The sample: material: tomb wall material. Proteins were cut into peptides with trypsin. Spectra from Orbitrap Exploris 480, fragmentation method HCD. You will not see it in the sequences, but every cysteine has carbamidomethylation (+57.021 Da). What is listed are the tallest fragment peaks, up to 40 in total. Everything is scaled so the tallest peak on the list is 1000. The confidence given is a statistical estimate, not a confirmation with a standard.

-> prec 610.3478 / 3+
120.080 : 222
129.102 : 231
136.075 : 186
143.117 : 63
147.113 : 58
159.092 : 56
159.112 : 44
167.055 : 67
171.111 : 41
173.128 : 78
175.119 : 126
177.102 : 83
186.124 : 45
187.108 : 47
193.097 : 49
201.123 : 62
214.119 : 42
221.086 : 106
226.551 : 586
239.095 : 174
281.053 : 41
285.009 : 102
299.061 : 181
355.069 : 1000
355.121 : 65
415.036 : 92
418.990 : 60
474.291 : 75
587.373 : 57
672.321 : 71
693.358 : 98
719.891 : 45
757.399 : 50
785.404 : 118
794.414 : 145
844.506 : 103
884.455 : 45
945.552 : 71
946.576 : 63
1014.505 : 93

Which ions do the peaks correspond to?
147.113: y1 +K, 173.128: y3++ +VV, 474.291: y4 +E, 587.373: y5 +I, 844.506: y8 +GTV, 945.552: y9 +T, 794.414: y15++, 672.321: b6, 785.404: b7 +I, 129.102: y1-H2O

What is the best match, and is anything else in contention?
IKEEDGIVTGTVIEVVK
Confidence in the match: 99%

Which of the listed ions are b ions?
b6 and b7.